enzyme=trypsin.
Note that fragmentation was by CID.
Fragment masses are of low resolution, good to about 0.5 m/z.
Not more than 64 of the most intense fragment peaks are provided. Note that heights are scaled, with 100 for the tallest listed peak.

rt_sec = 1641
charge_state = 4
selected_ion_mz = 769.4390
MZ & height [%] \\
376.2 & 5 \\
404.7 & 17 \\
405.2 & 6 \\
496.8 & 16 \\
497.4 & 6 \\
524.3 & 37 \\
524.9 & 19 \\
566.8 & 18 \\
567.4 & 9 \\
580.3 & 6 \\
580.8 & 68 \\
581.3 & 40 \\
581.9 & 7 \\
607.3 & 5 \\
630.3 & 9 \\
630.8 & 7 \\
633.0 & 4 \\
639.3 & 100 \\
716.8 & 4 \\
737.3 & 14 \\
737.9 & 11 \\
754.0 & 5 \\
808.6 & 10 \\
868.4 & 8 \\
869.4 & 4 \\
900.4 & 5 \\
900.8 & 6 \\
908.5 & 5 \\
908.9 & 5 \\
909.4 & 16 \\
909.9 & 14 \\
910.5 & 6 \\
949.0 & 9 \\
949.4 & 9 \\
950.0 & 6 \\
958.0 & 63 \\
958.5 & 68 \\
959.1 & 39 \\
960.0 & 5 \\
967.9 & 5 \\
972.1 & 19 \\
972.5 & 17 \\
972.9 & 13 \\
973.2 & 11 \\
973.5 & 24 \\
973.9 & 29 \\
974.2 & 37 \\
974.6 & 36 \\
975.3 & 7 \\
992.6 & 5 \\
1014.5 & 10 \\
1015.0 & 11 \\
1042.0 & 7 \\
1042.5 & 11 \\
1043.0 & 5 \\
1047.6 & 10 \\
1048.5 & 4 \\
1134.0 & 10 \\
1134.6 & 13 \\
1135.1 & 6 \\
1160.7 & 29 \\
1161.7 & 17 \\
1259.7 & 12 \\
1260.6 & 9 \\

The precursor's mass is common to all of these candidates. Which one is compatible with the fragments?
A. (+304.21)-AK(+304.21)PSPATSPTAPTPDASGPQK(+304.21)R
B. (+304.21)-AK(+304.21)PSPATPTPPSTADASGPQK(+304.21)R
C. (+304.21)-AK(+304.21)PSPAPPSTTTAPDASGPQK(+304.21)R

C fits best. Matched ions (b and y): 21 for A, 18 for B and 23 for C.

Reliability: 0.99
Peak identities: 376.2 b1, 404.7 b2++, 496.8 b4++, 524.3 y7++, 580.8 b6++, 607.3 y2, 630.3 y9++, 639.3 y16+++, 808.6 b2, 908.5 b13++, 909.4 y15++, 958.5 y16++, 974.6 b4-H2O, 992.6 b4, 1015.0 b15++, 1042.5 y18++, 1047.6 y7, 1048.5 y7 M+1, 1134.6 y20++, 1160.7 b6, 1161.7 b6 M+1, 1259.7 y9, 1260.6 y9 M+1